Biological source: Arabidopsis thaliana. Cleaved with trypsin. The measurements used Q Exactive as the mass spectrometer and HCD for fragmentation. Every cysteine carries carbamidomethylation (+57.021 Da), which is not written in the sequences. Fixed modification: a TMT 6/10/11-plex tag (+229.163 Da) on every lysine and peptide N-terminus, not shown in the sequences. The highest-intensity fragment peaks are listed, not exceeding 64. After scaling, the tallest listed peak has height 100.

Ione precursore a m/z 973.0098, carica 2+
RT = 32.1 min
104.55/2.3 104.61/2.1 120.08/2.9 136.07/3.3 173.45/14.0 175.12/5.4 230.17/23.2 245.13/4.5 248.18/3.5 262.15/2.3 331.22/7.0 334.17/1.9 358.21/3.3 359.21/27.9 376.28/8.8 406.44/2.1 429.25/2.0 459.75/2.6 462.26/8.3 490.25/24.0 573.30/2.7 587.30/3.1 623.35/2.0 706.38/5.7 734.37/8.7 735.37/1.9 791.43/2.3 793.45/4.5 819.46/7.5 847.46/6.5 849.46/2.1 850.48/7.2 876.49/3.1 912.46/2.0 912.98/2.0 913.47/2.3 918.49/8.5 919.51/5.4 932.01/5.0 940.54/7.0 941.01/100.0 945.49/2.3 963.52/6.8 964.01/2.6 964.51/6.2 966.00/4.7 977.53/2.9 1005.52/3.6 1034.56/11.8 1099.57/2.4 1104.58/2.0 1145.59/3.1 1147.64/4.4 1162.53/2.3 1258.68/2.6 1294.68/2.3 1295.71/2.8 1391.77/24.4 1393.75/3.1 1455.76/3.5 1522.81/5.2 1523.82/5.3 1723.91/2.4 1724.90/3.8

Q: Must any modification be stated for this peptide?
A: Yes. Present: oxidation on M8.

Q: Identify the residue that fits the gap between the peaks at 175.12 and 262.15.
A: The distance between the peaks is 87.03, which fits the residue mass of serine (S), 87.03.

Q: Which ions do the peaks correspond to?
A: precursor-CH4SO++ at 941.01, b1 at 359.21, y13-CH4SO at 1391.77, b2 at 490.25, intact tag at 230.17, y10-CH4SO at 1034.56, b4 at 734.37, b6 at 918.49, a2 at 462.26, a5 at 819.46, a1 at 331.22, y9-CH4SO at 963.52, b5 at 847.46, a4 at 706.38, y1 at 175.12, y14-CH4SO isotope at 1523.82, y14-CH4SO at 1522.81, y7 at 793.45, y2-NH3 at 245.13, y11-CH4SO at 1147.64, b7 at 1005.52, y13 at 1455.76, internal PFI at 358.21, Imm-Y at 136.07, y8-CH4SO at 876.49, b9-CH4SO at 1145.59, b3 at 587.30, Imm-F at 120.08, a7 at 977.53, precursor-H2O++ at 964.01, y2 at 262.15, internal PFIA at 429.25, y5 at 623.35, internal GIY at 334.17

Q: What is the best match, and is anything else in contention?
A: EMPFIASM[Oxidation]GIYVVSR
Estimated probability: 99%

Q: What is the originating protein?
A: Glucose-1-phosphate adenylyltransferase small subunit, chloroplastic (APS1, P55228), residues 292 to 306 (not unique: other genes encoding it, 2).

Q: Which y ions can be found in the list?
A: y1, y2, y5, y7 and y13.